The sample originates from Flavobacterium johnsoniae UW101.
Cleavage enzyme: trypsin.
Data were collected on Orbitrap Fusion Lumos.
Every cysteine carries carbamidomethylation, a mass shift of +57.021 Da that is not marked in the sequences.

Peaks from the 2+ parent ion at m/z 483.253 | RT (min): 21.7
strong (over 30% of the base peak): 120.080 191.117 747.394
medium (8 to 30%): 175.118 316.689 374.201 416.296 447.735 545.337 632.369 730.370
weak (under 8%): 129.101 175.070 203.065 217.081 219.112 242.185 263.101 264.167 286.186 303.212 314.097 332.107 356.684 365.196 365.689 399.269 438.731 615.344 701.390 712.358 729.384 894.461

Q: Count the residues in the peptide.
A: 8 residues long.

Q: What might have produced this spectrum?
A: AFN[Deamidated]SELKR
P(correct): 0.99
Runners-up: none in contention

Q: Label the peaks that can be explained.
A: 175.118: y1, 303.212: y2, 416.296: y3, 545.337: y4, 632.369: y5, 316.689: y5++, 747.394: y6, 374.201: y6++, 894.461: y7, 447.735: y7++, 219.112: b2, 286.186: y2-NH3, 399.269: y3-NH3, 264.167: y4-H2O++, 615.344: y5-NH3, 729.384: y6-H2O, 730.370: y6-NH3, 365.196: y6-H2O++, 365.689: y6-NH3++, 438.731: y7-H2O++, 191.117: a2, 175.070: int N[Deamidated]S-CO, 203.065: int N[Deamidated]S, 217.081: int SE, 242.185: int LK, 263.101: int FN[Deamidated], 314.097: int N[Deamidated]SE-H2O, 332.107: int N[Deamidated]SE, 120.080: immonium F

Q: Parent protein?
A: Cell division protein FtsX (ftsX, A5FMG4), residues 69 to 76.

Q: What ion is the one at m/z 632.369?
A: m/z: 632.369 | Ion: y5 | Description: the last 5 residues (SELKR), charge 1+